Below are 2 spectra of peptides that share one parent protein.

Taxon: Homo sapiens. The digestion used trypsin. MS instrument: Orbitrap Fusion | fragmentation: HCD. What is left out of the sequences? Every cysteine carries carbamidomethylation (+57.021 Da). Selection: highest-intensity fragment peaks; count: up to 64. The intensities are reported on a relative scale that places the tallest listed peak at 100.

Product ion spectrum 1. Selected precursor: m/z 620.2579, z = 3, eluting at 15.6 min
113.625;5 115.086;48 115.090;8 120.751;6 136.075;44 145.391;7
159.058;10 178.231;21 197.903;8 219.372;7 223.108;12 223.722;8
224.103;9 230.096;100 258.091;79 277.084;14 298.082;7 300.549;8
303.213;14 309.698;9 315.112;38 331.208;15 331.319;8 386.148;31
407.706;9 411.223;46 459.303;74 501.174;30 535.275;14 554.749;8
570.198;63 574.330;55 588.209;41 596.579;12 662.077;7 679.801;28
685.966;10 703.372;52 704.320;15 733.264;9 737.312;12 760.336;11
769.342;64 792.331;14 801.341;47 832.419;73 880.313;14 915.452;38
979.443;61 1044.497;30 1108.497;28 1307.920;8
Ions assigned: 303.213: y2 +RK, 459.303: y4 +GV, 574.330: y5 +D, 703.372: y6 +E, 832.419: y7 +E, 979.443: y8 +M(+15.99), 1108.497: y9 +E, 554.749: y9²⁺, 679.801: y11²⁺ +SY, 737.312: y12²⁺ +D, 801.341: y14²⁺ +GA, 258.091: b2 +(+26.02)-AC, 315.112: b3 +G, 386.148: b4 +A, 501.174: b5 +D, 588.209: b6 +S, 880.313: b8 +YE, 407.706: y7-H2O²⁺, 915.452: y8-CH4SO, 1044.497: y9-CH4SO, 769.342: y14-CH4SO²⁺, 792.331: y14-H2O²⁺, 570.198: b6-H2O, 733.264: b7-H2O, 230.096: a2, 277.084: EM(+15.99) internal, 136.075: Imm-Y
Best match: (+26.02)-ACGADSYEM(+15.99)EEDGVRK
How sure: 90%
Alternative assignments: none found

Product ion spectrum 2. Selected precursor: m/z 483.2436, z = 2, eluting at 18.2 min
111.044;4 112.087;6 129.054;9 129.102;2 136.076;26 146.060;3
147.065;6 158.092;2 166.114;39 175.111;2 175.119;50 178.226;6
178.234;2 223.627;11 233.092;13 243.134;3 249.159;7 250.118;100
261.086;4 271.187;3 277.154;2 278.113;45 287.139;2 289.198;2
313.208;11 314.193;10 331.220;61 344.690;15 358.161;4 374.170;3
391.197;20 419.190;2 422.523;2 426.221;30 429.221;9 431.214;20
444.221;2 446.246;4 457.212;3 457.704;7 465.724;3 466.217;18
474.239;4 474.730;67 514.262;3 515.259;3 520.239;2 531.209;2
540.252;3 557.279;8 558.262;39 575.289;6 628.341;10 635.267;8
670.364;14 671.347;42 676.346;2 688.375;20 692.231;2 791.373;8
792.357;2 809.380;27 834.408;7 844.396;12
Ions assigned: 175.119: y1 +R, 331.220: y2 +R, 446.246: y3 +D, 575.289: y4 +E, 688.375: y5 +L, 344.690: y5²⁺, 426.221: y6²⁺ +Y, 278.113: b2 +NY, 391.197: b3 +L, 520.239: b4 +E, 635.267: b5 +D, 791.373: b6 +R, 158.092: y1-NH3, 313.208: y2-H2O, 314.193: y2-NH3, 429.221: y3-NH3, 557.279: y4-H2O, 558.262: y4-NH3, 670.364: y5-H2O, 671.347: y5-NH3, 834.408: y6-NH3, 261.086: b2-NH3, 374.170: b3-NH3, 250.118: a2, 474.239: precursor-H2O²⁺, 474.730: precursor-NH3²⁺, 243.134: LE internal, 249.159: YL-CO internal, 277.154: YL internal, 358.161: LED internal, 514.262: LEDR internal, 112.087: Imm-R-NH3, 136.076: Imm-Y
Best match: NYLEDRR
How sure: 99%
Alternative assignments: none found

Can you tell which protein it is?
Epidermal growth factor receptor (EGFR, P00533).

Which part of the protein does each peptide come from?
ACGADSYEMEEDGVRK (310-325), NYLEDRR (826-832).

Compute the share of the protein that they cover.
The peptides cover 23 of the 1210 residues, i.e. 2%.